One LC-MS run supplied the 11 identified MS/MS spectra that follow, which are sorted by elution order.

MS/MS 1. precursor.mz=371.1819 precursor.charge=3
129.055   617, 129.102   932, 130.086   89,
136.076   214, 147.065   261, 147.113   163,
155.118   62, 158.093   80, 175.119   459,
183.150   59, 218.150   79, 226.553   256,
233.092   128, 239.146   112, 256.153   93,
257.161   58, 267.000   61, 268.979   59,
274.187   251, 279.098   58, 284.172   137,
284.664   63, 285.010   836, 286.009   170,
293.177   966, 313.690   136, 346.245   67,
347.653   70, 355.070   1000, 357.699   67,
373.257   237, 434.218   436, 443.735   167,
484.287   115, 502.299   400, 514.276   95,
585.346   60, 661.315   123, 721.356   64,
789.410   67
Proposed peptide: KMMEDMKAK
Certainty: very likely
Not ruled out: none
Assignments: y1 = 147.11; y2 = 218.15; y3 = 346.25; y4++ = 239.15; y6 = 721.36; y1-H2O = 129.10; y1-NH3 = 130.09

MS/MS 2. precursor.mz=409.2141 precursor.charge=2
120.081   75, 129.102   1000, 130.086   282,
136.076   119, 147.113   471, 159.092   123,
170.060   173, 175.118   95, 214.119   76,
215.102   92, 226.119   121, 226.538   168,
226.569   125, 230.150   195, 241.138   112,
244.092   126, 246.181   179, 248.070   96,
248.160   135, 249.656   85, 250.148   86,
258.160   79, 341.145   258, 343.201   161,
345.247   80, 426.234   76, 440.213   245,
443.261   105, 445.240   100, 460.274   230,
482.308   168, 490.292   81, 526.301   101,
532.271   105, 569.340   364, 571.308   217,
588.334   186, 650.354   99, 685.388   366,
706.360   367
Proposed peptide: WVSPNSK
Certainty: very likely
Not ruled out: none
Assignments: y1 = 147.11; y4 = 445.24; y5 = 532.27; y1-H2O = 129.10; y1-NH3 = 130.09; y4-H2O++ = 214.12; a2 = 258.16; W immonium = 159.09

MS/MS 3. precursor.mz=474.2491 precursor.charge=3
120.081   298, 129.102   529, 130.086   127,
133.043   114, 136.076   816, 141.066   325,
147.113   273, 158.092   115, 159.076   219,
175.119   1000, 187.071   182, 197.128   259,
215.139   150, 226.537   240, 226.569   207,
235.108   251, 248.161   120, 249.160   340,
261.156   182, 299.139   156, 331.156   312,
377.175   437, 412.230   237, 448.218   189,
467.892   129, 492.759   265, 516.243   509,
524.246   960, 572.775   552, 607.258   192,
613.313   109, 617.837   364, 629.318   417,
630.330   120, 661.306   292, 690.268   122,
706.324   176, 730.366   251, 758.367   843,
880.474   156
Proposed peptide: ADPEKFKTEVEK
Certainty: very likely
Not ruled out: none
Assignments: y1 = 147.11; y7 = 880.47; y10++ = 617.84; y10+++ = 412.23; b2 = 187.07; y1-H2O = 129.10; y1-NH3 = 130.09; a2 = 159.08; F immonium = 120.08
Likely also present: TREEIEHFSDR, charge 3, m/z 473.56; its peaks: y1 = 175.12; y3 = 377.18; b4 = 516.24; y4 = 524.25; y5 = 661.31; b6 = 758.37

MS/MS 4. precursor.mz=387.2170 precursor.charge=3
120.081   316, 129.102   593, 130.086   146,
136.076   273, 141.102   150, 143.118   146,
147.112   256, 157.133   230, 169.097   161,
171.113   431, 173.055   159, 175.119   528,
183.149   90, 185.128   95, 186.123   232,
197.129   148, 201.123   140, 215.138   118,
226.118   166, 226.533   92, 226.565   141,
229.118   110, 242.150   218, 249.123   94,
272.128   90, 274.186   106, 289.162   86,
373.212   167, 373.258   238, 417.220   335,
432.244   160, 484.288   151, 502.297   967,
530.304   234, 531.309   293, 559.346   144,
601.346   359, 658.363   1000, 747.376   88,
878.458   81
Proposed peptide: IPAYVKDPEK
Certainty: very likely
Not ruled out: none
Assignments: y1 = 147.11; y3 = 373.21; y7 = 878.46; y1-H2O = 129.10; y1-NH3 = 130.09; a2 = 183.15; Y immonium = 136.08

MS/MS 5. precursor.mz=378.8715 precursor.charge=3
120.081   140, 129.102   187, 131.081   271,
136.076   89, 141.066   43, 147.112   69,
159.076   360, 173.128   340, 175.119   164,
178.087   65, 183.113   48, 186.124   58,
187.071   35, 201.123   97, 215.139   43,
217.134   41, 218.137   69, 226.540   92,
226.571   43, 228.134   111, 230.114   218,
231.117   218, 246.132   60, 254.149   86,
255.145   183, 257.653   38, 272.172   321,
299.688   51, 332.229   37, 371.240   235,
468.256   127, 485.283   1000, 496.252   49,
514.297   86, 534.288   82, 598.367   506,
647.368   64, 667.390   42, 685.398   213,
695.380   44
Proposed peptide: DATSIISDGKK
Certainty: very likely
Not ruled out: none
Assignments: y1 = 147.11; y3 = 332.23; y5 = 534.29; y6 = 647.37; b2 = 187.07; y1-H2O = 129.10; a2 = 159.08
Likely also present: ASLNVPR, charge 2, m/z 378.72; its peaks: y1 = 175.12; y2 = 272.17; y3 = 371.24; y4 = 485.28; y5 = 598.37; y6 = 685.40

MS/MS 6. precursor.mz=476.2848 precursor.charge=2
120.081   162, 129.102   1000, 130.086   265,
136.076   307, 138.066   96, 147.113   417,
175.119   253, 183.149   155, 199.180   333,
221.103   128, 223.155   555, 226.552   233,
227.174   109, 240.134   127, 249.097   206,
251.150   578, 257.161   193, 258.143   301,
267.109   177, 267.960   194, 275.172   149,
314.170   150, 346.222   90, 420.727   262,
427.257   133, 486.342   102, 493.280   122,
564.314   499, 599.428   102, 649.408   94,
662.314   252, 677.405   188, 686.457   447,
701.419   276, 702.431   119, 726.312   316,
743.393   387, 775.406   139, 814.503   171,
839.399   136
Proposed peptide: HLLEAIQK
Certainty: near certain
Not ruled out: none
Assignments: y1 = 147.11; y2 = 275.17; y6 = 701.42; y7 = 814.50; b2 = 251.15; b4 = 493.28; b5 = 564.31; y1-H2O = 129.10; y1-NH3 = 130.09; y2-H2O = 257.16; y2-NH3 = 258.14; b3-H2O = 346.22; a2 = 223.16; int. LEA = 314.17; int. LLEA = 427.26

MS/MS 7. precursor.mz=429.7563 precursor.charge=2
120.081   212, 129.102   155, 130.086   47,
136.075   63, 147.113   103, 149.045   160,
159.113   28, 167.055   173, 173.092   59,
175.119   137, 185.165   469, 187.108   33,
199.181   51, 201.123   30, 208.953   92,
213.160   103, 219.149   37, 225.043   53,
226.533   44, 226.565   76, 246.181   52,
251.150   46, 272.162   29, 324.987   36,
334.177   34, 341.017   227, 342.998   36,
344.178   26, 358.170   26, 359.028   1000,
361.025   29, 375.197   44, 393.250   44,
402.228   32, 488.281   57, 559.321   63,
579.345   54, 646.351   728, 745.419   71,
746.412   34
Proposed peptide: LVSALAER
Certainty: near certain
Not ruled out: none
Assignments: y1 = 175.12; y3 = 375.20; y4 = 488.28; y5 = 559.32; y6 = 646.35; y7 = 745.42; b2 = 213.16; y3-NH3 = 358.17; a2 = 185.17; int. SAL = 272.16

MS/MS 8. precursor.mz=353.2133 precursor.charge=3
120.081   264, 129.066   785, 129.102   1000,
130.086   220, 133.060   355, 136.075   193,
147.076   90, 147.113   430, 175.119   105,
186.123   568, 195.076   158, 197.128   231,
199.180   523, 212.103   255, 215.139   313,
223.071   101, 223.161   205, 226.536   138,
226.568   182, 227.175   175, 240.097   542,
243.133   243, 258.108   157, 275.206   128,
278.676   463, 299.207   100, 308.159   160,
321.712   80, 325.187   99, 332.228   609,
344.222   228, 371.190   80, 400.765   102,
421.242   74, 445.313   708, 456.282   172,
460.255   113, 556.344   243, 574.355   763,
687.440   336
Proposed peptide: EQLLELGKK
Certainty: near certain
Not ruled out: none
Assignments: y1 = 147.11; y2 = 275.21; y3 = 332.23; y4 = 445.31; y4++ = 223.16; y5 = 574.36; y6 = 687.44; y6++ = 344.22; y7++ = 400.77; b2 = 258.11; b3 = 371.19; y1-H2O = 129.10; y1-NH3 = 130.09; y5-H2O = 556.34; y5-H2O++ = 278.68; y8-NH3++ = 456.28; b2-H2O = 240.10; int. GK = 186.12; int. LL-CO = 199.18; int. LE-CO = 215.14; int. LL = 227.18; int. LE = 243.13; int. LGK = 299.21

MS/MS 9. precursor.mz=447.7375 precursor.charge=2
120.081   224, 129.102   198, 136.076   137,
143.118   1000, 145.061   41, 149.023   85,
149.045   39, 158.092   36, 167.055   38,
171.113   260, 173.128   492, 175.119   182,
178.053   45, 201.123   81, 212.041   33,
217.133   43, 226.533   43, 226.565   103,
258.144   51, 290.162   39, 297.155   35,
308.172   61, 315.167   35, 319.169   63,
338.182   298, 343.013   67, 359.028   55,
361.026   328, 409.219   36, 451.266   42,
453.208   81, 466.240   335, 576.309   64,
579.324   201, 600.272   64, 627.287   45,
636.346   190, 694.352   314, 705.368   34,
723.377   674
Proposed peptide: SLDQYLR
Certainty: very likely
Not ruled out: none
Assignments: y1 = 175.12; y3 = 451.27; y4 = 579.32; y5 = 694.35; b2 = 201.12; y1-NH3 = 158.09; a2 = 173.13; Y immonium = 136.08

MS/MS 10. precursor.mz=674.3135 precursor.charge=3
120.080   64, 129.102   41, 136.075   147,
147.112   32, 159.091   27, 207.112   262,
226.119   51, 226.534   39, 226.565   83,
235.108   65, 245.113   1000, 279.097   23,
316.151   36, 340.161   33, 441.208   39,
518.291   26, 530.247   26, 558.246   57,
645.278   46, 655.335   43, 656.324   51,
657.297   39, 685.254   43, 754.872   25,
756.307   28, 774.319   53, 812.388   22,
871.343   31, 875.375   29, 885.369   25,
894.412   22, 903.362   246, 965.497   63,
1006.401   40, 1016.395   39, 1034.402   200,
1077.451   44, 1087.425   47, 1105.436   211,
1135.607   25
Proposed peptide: SFYDSNGDGIGDFKGVSQK
Certainty: very likely
Not ruled out: none
Assignments: y1 = 147.11; y5 = 518.29; y9 = 965.50; y11 = 1135.61; y15++ = 754.87; y16++ = 812.39; b2 = 235.11; y1-H2O = 129.10; a2 = 207.11; F immonium = 120.08; Y immonium = 136.08

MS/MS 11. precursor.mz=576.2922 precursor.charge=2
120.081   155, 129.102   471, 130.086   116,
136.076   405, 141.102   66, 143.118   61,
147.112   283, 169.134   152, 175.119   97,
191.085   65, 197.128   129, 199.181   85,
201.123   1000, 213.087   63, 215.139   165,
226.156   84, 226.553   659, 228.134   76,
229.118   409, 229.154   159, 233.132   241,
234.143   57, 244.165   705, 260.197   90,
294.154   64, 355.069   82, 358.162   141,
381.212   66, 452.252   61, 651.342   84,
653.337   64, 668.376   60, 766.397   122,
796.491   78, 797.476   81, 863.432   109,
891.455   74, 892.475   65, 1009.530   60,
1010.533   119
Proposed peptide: M(+15.99)IYYLAFSK
Certainty: near certain
Not ruled out: none
Assignments: y1 = 147.11; y2 = 234.14; y3 = 381.21; y4 = 452.25; y7 = 891.46; y1-H2O = 129.10; y1-NH3 = 130.09; b2-CH4SO = 197.13; a2 = 233.13; F immonium = 120.08; Y immonium = 136.08

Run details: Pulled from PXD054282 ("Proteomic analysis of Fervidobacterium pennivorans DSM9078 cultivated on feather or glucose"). The material is from Fervidobacterium pennivorans DSM 9078. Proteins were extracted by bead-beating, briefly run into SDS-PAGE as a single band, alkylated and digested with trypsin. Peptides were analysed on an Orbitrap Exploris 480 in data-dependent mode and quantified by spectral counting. The sample: strain: DSM 9078; genome: CP003260. Peptides were generated by digestion with trypsin. Data acquired on Orbitrap Exploris 480.